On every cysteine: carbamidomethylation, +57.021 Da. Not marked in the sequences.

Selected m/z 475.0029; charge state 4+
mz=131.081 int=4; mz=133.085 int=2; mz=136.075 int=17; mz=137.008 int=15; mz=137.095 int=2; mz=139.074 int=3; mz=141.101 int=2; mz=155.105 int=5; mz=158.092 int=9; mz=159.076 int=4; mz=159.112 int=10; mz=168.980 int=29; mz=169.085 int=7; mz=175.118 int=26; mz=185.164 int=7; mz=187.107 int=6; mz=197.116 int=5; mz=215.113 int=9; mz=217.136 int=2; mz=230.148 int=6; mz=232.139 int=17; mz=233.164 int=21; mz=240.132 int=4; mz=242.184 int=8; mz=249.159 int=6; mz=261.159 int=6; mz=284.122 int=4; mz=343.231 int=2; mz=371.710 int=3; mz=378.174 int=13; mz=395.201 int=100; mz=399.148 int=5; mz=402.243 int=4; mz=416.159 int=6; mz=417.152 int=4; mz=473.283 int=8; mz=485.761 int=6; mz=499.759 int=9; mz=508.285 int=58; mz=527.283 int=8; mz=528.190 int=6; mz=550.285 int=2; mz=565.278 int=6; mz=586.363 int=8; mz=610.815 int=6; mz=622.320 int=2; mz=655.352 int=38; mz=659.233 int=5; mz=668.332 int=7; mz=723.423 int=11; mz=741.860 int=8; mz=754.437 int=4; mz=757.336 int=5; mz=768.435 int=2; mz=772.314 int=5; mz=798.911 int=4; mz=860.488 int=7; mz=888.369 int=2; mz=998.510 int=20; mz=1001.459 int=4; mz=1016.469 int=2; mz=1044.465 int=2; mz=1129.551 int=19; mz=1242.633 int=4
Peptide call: LKTKPADDEMLFIYGR
Assignment confidence: 99%
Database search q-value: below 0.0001; Observed mass: 1895.982 Da; Stretches of unproven order: L1-K2, K4-D7, D8-E9
Ions assigned:
175.12,y1
232.14,y2
395.20,y3
508.29,y4
655.35,y5
768.44,y6
242.18,b2
343.23,b3
754.44,b7
998.51,b9
499.76,b9^2+
1129.55,b10
565.28,b10^2+
1242.63,b11
158.09,y1-17
215.11,y2-17
378.17,y3-17
230.15,internal-KT
233.16,internal-LF-28
261.16,internal-LF
284.12,internal-PAD
399.15,internal-PADD
528.19,internal-PADDE
659.23,internal-PADDEM
136.08,immonium Y

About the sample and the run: The study covers Macaca mulatta and Rattus norvegicus. Experimental condition: material: dorsolateral prefrontal cortex; time: 25.3 years of age; age group: aged; extract: heat-stable fraction, total lysate (unenriched). The digestion used trypsin. Instrument for these spectra: Q Exactive.